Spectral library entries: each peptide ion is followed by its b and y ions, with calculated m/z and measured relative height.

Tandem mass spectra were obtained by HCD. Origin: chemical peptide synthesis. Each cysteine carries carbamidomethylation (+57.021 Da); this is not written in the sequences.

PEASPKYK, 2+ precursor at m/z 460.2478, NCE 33
BEGIN PEAKS
mz = 147.113 int = 64.0 ion = y1
mz = 227.103 int = 80.0 ion = b2
mz = 298.140 int = 21.0 ion = b3
mz = 310.176 int = 51.0 ion = y2
mz = 385.172 int = 18.0 ion = b4
mz = 387.195 int = 6.0 ion = b7^2+
mz = 438.271 int = 9.0 ion = y3
mz = 482.225 int = 5.0 ion = b5
mz = 535.324 int = 90.0 ion = y4
mz = 610.320 int = 9.0 ion = b6
mz = 622.356 int = 29.0 ion = y5
mz = 693.393 int = 97.0 ion = y6
mz = 773.383 int = 5.0 ion = b7
mz = 822.436 int = 100.0 ion = y7
END PEAKS

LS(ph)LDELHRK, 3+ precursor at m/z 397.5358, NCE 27
BEGIN PEAKS
mz = 147.113 int = 15.0 ion = y1
mz = 220.640 int = 11.0 ion = y3^2+
mz = 277.182 int = 30.0 ion = y4^2+
mz = 281.090 int = 8.0 ion = b2
mz = 303.214 int = 30.0 ion = y2
mz = 341.703 int = 49.0 ion = y5^2+
mz = 399.217 int = 100.0 ion = y6^2+
mz = 440.273 int = 82.0 ion = y3
mz = 455.759 int = 54.0 ion = y7^2+
mz = 539.258 int = 28.0 ion = y8^2+
mz = 553.357 int = 57.0 ion = y4
mz = 682.399 int = 44.0 ion = y5
mz = 797.426 int = 58.0 ion = y6
END PEAKS

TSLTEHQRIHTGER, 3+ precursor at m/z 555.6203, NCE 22
BEGIN PEAKS
mz = 189.087 int = 20.0 ion = b2
mz = 498.770 int = 40.0 ion = y8^2+
mz = 567.300 int = 40.0 ion = y9^2+
mz = 602.315 int = 40.0 ion = b10^2+
mz = 631.821 int = 40.0 ion = y10^2+
mz = 682.345 int = 100.0 ion = y11^2+
mz = 738.887 int = 80.0 ion = y12^2+
END PEAKS

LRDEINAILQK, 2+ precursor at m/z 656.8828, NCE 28
BEGIN PEAKS
mz = 147.113 int = 26.3 ion = y1
mz = 275.171 int = 31.6 ion = y2
mz = 388.255 int = 36.8 ion = y3
mz = 406.717 int = 21.1 ion = b7^2+
mz = 463.259 int = 15.8 ion = b8^2+
mz = 501.340 int = 5.3 ion = y4
mz = 514.262 int = 5.3 ion = b4
mz = 519.801 int = 5.3 ion = b9^2+
mz = 627.346 int = 5.3 ion = b5
mz = 741.389 int = 10.5 ion = b6
mz = 812.426 int = 63.1 ion = b7
mz = 925.510 int = 100.0 ion = b8
mz = 1038.594 int = 89.5 ion = b9
mz = 1043.573 int = 5.3 ion = y9
mz = 1166.653 int = 42.1 ion = b10
END PEAKS

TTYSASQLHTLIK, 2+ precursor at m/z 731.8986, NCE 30
BEGIN PEAKS
mz = 147.113 int = 33.0 ion = y1
mz = 203.103 int = 49.0 ion = b2
mz = 260.197 int = 22.0 ion = y2
mz = 366.166 int = 6.0 ion = b3
mz = 373.281 int = 12.0 ion = y3
mz = 453.198 int = 11.0 ion = b4
mz = 470.285 int = 8.0 ion = y8^2+
mz = 474.329 int = 32.0 ion = y4
mz = 505.803 int = 12.0 ion = y9^2+
mz = 524.235 int = 3.0 ion = b5
mz = 549.319 int = 25.0 ion = y10^2+
mz = 611.388 int = 41.0 ion = y5
mz = 630.851 int = 98.0 ion = y11^2+
mz = 681.375 int = 18.0 ion = y12^2+
mz = 724.472 int = 32.0 ion = y6
mz = 852.530 int = 18.0 ion = y7
mz = 939.562 int = 83.0 ion = y8
mz = 989.469 int = 9.0 ion = b9
mz = 1010.599 int = 62.0 ion = y9
mz = 1090.516 int = 8.0 ion = b10
mz = 1097.631 int = 100.0 ion = y10
mz = 1203.600 int = 12.0 ion = b11
mz = 1260.695 int = 64.0 ion = y11
mz = 1316.684 int = 14.0 ion = b12
END PEAKS